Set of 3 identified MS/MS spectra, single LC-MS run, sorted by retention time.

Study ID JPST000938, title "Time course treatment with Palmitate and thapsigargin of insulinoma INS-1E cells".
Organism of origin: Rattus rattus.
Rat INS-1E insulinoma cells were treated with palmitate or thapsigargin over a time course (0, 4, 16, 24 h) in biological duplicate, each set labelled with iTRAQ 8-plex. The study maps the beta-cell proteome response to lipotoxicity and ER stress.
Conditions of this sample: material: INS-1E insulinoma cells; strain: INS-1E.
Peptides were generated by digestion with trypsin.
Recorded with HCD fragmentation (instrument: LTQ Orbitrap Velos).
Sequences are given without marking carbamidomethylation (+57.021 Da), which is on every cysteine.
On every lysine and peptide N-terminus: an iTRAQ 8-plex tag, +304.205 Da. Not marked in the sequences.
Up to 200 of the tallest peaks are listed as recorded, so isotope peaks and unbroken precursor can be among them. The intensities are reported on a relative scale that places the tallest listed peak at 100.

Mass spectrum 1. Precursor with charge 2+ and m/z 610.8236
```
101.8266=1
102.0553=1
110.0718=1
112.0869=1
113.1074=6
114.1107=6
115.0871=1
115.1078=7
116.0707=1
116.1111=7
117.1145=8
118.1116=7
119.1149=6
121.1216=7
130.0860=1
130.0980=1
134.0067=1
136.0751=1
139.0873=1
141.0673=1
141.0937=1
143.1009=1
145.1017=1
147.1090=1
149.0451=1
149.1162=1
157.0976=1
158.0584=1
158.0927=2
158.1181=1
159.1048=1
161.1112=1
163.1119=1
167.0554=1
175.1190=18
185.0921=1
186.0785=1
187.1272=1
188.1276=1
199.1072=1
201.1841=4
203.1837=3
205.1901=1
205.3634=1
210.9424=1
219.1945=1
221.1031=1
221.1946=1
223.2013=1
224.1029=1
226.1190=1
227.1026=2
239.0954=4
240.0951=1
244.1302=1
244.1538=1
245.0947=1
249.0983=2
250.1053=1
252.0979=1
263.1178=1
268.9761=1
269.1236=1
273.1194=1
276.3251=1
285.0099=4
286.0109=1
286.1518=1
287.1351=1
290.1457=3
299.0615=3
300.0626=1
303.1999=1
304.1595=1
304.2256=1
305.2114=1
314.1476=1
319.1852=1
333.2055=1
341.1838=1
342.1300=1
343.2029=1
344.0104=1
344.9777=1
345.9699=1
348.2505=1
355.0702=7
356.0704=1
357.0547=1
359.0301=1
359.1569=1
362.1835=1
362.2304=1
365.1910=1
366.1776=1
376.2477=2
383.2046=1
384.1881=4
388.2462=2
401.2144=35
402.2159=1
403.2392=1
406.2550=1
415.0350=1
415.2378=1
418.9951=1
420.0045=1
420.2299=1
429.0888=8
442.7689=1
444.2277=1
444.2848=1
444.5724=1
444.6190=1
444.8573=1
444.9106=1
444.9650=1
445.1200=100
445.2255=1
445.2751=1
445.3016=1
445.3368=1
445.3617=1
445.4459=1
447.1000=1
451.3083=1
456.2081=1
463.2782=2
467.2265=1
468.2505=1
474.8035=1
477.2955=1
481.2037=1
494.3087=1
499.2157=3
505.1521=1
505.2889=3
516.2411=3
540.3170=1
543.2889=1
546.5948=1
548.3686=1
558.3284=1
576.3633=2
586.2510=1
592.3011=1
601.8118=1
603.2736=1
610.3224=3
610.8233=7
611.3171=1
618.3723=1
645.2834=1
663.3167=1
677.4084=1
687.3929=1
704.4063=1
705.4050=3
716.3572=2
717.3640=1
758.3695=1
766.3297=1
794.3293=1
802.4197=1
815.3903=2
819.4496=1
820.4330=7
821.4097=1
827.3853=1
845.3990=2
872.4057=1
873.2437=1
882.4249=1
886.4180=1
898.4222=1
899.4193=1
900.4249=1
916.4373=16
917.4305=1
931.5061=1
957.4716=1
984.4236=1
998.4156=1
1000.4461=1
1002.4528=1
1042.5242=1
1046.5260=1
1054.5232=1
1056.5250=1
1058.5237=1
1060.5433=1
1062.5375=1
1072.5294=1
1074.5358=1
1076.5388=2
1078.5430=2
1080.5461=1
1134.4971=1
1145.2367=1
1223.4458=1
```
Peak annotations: 175.1190 y1 +R, 290.1457 y2 +D, 516.2411 y4 +PE, 603.2736 y5 +S, 716.3572 y6 +L, 845.3990 y7 +E, 376.2477 b1 +A, 505.2889 b2 +E, 618.3723 b3 +L, 705.4050 b4 +S, 931.5061 b6 +PE, 1046.5260 b7 +D, 158.0927 y1-NH3, 273.1194 y2-NH3, 499.2157 y4-NH3, 586.2510 y5-NH3, 827.3853 y7-H2O, 687.3929 b4-H2O, 348.2505 a1, 477.2955 a2, 677.4084 a4, 610.8233 precursor++, 102.0553 E immonium, 112.0869 R-NH3 immonium, 305.2114 cleaved tag, 113.1074 tag reporter, 114.1107 tag reporter, 115.1078 tag reporter, 116.1111 tag reporter, 117.1145 tag reporter, 118.1116 tag reporter, 119.1149 tag reporter, 121.1216 tag reporter, 611.3171 precursor++ isotope, 717.3640 y6 isotope
Putative peptide: AELSPEDR 0.98
Likely also present: TGLEDPER (2+, m/z 610.82): 304.1595 y2, 401.2144 y3, 463.2782 b2, 576.3633 b3, 645.2834 y5, 758.3695 y6, 815.3903 y7, 820.4330 b5

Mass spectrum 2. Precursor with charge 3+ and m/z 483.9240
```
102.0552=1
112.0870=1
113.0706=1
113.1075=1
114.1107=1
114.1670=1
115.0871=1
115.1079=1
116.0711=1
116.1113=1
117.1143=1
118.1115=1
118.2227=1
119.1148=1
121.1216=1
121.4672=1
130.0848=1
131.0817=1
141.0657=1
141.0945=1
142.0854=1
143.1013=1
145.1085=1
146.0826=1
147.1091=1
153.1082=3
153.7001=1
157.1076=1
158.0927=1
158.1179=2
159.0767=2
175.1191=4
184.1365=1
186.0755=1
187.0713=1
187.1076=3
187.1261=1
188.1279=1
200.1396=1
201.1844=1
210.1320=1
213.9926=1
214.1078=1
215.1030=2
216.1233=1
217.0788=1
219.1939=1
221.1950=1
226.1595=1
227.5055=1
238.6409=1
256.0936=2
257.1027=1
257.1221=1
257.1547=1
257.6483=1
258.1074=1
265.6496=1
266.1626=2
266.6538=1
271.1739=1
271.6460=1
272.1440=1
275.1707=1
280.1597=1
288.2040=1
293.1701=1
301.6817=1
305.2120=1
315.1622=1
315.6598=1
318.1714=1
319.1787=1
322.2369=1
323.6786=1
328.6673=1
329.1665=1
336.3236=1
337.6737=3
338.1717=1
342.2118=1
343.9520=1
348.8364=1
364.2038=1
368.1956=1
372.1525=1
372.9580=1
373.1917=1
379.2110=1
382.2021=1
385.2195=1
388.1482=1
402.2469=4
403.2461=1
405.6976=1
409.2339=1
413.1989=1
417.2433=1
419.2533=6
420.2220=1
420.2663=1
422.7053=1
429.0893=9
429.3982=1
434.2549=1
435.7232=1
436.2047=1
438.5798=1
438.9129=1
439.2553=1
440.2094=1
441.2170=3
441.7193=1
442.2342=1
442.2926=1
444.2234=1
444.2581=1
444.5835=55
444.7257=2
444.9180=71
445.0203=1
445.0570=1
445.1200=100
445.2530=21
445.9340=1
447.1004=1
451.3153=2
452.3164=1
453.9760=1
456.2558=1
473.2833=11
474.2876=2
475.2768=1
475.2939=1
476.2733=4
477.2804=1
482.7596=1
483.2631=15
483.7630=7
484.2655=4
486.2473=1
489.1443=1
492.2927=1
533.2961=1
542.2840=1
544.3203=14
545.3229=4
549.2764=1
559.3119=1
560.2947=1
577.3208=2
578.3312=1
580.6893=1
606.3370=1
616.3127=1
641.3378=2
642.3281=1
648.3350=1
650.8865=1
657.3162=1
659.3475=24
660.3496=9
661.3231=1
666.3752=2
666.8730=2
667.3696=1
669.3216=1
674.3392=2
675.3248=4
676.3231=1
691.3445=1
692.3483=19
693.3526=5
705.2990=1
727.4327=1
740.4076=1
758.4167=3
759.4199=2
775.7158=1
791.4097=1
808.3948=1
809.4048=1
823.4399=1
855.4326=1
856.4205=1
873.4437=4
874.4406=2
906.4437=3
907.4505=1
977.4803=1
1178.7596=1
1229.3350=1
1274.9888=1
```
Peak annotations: 175.1191 y1 +R, 288.2040 y2 +L, 402.2469 y3 +N, 473.2833 y4 +A, 544.3203 y5 +A, 659.3475 y6 +D, 758.4167 y7 +V, 873.4437 y8 +D, 419.2533 b1 +N, 476.2733 b2 +G, 577.3208 b3 +T, 692.3483 b4 +D, 791.4097 b5 +V, 906.4437 b6 +D, 977.4803 b7 +A, 157.1076 y1-H2O, 158.0927 y1-NH3, 271.1739 y2-NH3, 385.2195 y3-NH3, 456.2558 y4-NH3, 641.3378 y6-H2O, 642.3281 y6-NH3, 740.4076 y7-H2O, 855.4326 y8-H2O, 856.4205 y8-NH3, 559.3119 b3-H2O, 560.2947 b3-NH3, 674.3392 b4-H2O, 675.3248 b4-NH3, 257.1221 internal-AAN, 258.1074 internal-DAA, 372.1525 internal-DAAN, 112.0870 R-NH3 immonium, 305.2120 cleaved tag, 113.1075 tag reporter, 114.1107 tag reporter, 115.1079 tag reporter, 116.1113 tag reporter, 117.1143 tag reporter, 118.1115 tag reporter, 119.1148 tag reporter, 121.1216 tag reporter, 403.2461 y3 isotope, 474.2876 y4 isotope, 475.2939 y4 2nd isotope, 477.2804 b2 isotope, 545.3229 y5 isotope, 578.3312 b3 isotope, 660.3496 y6 isotope, 676.3231 b4-NH3 isotope, 693.3526 b4 isotope, 759.4199 y7 isotope, 874.4406 y8 isotope, 907.4505 b6 isotope
Putative peptide: NGTDVDAANLR 0.99

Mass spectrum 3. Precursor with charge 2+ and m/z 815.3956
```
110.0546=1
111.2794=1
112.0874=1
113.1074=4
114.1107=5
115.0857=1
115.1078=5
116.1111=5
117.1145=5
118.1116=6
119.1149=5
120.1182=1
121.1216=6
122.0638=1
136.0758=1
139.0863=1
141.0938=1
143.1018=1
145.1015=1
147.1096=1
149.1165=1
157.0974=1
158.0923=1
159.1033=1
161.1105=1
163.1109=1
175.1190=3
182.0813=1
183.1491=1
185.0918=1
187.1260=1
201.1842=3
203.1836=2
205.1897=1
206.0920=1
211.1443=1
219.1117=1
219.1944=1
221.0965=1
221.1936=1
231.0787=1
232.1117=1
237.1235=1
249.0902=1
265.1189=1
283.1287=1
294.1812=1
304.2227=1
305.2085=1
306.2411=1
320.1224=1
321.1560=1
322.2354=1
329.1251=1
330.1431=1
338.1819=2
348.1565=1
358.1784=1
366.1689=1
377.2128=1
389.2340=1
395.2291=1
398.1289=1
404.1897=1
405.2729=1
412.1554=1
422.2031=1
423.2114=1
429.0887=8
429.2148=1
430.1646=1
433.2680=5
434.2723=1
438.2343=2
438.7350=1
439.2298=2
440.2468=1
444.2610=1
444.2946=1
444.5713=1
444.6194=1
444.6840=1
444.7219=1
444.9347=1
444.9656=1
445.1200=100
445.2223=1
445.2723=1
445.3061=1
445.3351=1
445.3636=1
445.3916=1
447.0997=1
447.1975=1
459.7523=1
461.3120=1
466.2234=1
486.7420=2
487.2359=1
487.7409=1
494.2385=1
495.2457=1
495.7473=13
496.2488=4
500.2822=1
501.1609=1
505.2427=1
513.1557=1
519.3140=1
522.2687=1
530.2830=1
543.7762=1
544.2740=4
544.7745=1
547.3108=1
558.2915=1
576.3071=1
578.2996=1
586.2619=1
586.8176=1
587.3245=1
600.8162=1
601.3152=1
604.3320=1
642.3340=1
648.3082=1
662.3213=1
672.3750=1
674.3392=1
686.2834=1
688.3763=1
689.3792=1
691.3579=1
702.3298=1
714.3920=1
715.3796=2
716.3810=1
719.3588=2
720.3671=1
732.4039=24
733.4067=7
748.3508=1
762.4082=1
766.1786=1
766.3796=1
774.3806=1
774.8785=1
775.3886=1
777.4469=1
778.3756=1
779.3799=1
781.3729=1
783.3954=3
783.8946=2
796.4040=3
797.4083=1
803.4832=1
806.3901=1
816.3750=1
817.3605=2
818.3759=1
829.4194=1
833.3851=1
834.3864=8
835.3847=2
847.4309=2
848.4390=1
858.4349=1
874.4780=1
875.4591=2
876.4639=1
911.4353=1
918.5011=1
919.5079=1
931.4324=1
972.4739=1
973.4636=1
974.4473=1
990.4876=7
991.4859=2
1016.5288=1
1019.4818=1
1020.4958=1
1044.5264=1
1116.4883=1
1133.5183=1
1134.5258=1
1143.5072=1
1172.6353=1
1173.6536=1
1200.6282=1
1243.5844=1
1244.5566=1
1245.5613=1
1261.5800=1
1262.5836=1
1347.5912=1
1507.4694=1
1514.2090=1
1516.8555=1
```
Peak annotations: 175.1190 y1 +R, 338.1819 y2 +Y, 439.2298 y3 +T, 586.2619 y4 +M[Oxidation], 796.4040 y6 +PL, 911.4353 y7 +D, 433.2680 b1 +Q, 547.3108 b2 +N, 604.3320 b3 +G, 719.3588 b4 +D, 834.3864 b5 +D, 931.4324 b6 +P, 1044.5264 b7 +L, 158.0923 y1-NH3, 321.1560 y2-NH3, 422.2031 y3-NH3, 522.2687 y4-CH4SO, 732.4039 y6-CH4SO, 778.3756 y6-H2O, 779.3799 y6-NH3, 847.4309 y7-CH4SO, 1019.4818 y9-CH4SO, 1133.5183 y10-CH4SO, 530.2830 b2-NH3, 702.3298 b4-NH3, 817.3605 b5-NH3, 405.2729 a1, 519.3140 a2, 691.3579 a4, 1016.5288 a7, 783.3954 precursor-CH4SO++, 806.3901 precursor-H2O++, 112.0874 R-NH3 immonium, 136.0758 Y immonium, 305.2085 cleaved tag, 113.1074 tag reporter, 114.1107 tag reporter, 115.1078 tag reporter, 116.1111 tag reporter, 117.1145 tag reporter, 118.1116 tag reporter, 119.1149 tag reporter, 120.1182 tag reporter, 121.1216 tag reporter, 423.2114 y3-NH3 isotope, 434.2723 b1 isotope, 720.3671 b4 isotope, 733.4067 y6-CH4SO isotope, 783.8946 precursor-CH4SO++ isotope, 797.4083 y6 isotope, 818.3759 b5-NH3 isotope, 835.3847 b5 isotope, 848.4390 y7-CH4SO isotope, 1020.4958 y9-CH4SO isotope, 1134.5258 y10-CH4SO isotope
Putative peptide: QNGDDPLM[Oxidation]TYR 0.90